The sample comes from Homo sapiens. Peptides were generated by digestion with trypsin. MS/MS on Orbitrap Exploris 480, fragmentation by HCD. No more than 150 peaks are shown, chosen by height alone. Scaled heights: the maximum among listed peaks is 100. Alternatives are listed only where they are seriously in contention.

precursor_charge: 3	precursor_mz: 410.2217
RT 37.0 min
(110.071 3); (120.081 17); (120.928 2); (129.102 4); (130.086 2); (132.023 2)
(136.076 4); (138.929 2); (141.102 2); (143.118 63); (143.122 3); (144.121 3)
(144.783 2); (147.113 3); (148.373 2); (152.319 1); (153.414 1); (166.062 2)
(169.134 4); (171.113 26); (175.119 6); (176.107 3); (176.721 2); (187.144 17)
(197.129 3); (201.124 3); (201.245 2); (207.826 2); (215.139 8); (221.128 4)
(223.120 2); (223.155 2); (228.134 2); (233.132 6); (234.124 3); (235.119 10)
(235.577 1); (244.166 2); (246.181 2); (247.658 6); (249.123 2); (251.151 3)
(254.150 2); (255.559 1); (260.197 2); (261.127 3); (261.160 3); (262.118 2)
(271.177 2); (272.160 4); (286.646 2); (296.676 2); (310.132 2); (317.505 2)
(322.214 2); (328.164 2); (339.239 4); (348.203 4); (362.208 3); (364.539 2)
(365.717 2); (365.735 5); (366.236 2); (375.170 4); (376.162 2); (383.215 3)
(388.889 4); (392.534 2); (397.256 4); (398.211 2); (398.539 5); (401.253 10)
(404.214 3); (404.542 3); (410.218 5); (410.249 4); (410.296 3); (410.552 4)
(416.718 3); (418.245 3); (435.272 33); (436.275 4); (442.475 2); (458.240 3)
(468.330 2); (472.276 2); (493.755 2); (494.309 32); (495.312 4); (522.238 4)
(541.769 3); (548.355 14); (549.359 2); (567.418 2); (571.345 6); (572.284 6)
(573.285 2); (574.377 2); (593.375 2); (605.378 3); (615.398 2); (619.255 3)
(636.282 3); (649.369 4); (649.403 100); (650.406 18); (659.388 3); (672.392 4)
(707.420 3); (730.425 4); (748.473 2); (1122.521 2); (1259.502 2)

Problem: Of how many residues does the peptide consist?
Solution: It has 10 residues.

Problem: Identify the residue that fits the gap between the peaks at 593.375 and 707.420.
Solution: The distance between the peaks is 114.045, which fits the residue mass of asparagine (N), 114.043.

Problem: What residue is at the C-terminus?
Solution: That is lysine (K).

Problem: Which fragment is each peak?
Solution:
- y1, 147.113
- y2, 260.197
- y3, 397.256
- y4, 494.309
- y4++, 247.658
- y5, 593.375
- y6, 707.420
- b2, 261.127
- b3, 375.170
- b4, 522.238
- b5, 636.282
- y1-H2O, 129.102
- y1-NH3, 130.086
- b2-CH4SO, 197.129
- b4-CH4SO, 458.240
- b5-CH4SO, 572.284
- b5-NH3, 619.255
- a2, 233.132
- precursor-CH4SO+++, 388.889
- precursor-H2O+++, 404.214
- precursor-NH3+++, 404.542
- immonium H, 110.071
- immonium F, 120.081
- y4 13C, 495.312
- b5-CH4SO 13C, 573.285

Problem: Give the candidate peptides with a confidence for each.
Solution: M(ox)LNFNVPHIK
Confidence: 99%
Probable co-eluting peptide: AVTIFIR/2 at m/z 410.26, with b2 171.113, y1 175.119, b3 272.160, y3 435.272, y4 548.355, y5 649.403, y6 748.473